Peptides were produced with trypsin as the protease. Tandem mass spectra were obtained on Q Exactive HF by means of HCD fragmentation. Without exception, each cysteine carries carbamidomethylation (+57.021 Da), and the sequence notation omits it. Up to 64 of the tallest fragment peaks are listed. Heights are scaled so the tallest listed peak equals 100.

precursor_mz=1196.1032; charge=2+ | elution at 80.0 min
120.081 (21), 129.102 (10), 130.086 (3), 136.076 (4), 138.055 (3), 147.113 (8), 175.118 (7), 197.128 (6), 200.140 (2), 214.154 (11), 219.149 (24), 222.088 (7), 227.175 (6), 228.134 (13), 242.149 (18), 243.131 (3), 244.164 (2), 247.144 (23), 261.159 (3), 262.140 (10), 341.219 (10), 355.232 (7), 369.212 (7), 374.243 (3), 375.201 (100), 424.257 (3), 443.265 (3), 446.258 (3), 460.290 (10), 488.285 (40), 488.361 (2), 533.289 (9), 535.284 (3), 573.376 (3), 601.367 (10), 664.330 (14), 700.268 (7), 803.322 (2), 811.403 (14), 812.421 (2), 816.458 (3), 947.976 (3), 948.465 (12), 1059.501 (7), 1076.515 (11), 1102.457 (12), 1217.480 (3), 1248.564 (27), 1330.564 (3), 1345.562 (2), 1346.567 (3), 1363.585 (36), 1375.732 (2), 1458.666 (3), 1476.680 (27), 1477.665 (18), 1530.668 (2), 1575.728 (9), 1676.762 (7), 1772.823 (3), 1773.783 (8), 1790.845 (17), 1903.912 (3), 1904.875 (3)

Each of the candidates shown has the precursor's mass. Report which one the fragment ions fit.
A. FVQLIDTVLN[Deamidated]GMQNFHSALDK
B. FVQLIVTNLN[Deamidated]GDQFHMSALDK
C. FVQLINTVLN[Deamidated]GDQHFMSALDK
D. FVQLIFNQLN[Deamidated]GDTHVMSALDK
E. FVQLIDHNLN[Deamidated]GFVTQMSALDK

FVQLINTVLN[Deamidated]GDQHFMSALDK, option C.

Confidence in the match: secure, 99%
Fragment annotation:
120.08,F immonium
129.10,y1-H2O
130.09,y1-NH3
147.11,y1
200.14,internal VQ-CO
214.15,internal QL-CO
219.15,a2
227.18,internal LI
228.13,internal VQ
242.15,internal QL
247.14,b2
262.14,y2
341.22,internal VQL
355.23,internal QLI
375.20,b3
446.26,y4
460.29,a4
488.29,b4
533.29,y5
573.38,a5
601.37,b5
664.33,y6
811.40,y7
816.46,b7
948.47,y8
1059.50,y9-NH3
1076.52,y9
1248.56,y11
1345.56,y12-H2O
1346.57,y12-NH3
1363.59,y12
1458.67,y13-H2O
1476.68,y13
1575.73,y14
1676.76,y15
1772.82,y16-H2O
1773.78,y16-NH3
1790.85,y16
1903.91,y17